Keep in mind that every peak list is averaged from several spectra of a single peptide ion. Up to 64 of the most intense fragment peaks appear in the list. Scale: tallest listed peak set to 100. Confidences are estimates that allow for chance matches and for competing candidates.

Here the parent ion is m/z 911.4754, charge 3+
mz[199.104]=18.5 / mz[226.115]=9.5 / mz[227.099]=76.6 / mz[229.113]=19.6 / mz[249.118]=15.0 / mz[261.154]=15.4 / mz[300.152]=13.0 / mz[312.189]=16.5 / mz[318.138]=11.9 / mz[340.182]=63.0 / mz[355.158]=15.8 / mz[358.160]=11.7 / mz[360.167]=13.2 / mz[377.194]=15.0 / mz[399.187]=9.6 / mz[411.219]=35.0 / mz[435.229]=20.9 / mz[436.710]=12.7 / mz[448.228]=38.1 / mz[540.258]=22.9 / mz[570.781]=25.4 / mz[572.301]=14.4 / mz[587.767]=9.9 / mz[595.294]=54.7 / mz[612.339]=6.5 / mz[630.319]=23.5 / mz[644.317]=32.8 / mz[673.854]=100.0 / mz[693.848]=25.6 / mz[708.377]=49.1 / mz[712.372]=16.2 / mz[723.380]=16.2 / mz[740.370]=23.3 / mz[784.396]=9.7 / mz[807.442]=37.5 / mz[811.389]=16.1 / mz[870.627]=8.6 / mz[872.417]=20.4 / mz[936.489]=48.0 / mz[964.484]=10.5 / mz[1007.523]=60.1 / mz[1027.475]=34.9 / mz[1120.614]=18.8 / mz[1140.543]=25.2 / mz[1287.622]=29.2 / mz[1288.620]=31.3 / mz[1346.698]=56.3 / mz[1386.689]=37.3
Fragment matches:
377.19  y3
448.23  y4
595.29  y5
708.38  y6
807.44  y7
936.49  y8
1007.52  y9
1120.61  y10
1346.70  y12
673.85  y12^2
723.38  y13^2
229.11  b2
740.37  b7
811.39  b8
1027.48  b10
1140.54  b11
570.78  b11^2
1287.62  b12
644.32  b12^2
1386.69  b13
693.85  b13^2
360.17  y3-NH3
712.37  a7
199.10  internal PE-CO
227.10  internal PE
261.15  internal LF
300.15  internal AEV
340.18  internal PEI
411.22  internal PEIA
540.26  internal PEIAE
1288.62  b12 isotope
Sequences that fit:
1. LDVAGFHASELFVPEIAEVLFAAMR: 0.99
Mods: none
Elemental formula: C127H194N30O35S
Monoisotopic mass: 2731.4044 Da

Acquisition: The material is from Zea mays. The fragmentation method was CID.